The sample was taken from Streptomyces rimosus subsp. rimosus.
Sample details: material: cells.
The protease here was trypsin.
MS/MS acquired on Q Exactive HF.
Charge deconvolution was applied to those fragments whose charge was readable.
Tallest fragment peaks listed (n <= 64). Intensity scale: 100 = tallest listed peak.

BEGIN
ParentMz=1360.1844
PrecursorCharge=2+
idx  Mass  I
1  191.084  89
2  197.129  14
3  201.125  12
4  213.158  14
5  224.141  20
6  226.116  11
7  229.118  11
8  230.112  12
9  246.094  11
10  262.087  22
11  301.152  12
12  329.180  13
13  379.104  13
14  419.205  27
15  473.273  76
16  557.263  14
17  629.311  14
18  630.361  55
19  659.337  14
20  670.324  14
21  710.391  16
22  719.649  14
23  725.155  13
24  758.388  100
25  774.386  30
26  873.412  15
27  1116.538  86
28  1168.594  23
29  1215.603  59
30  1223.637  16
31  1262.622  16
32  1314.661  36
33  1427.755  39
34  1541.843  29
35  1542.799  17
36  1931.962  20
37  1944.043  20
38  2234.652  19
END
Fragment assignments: 758.388 (y7); 1116.538 (y11); 473.273 (y4); 1215.603 (y12); 1427.755 (y14); 1314.661 (y13); 262.087 (b2); 873.412 (y8); 213.158 (int(LV)); 301.152 (int(TGAA)); 230.112 (int(QT))
Likeliest peptide: NM(+15.99)ITGAAQMDGAILVVAATDGPMPQTK picked at isotope +2
Confidence: 55%
Other possibilities: NMITGAAQM(+15.99)DGAILVVAATDGPMPQTK picked at isotope +2 (30%)
From protein: Elongation factor Tu (tuf2, A0ABY3Z539)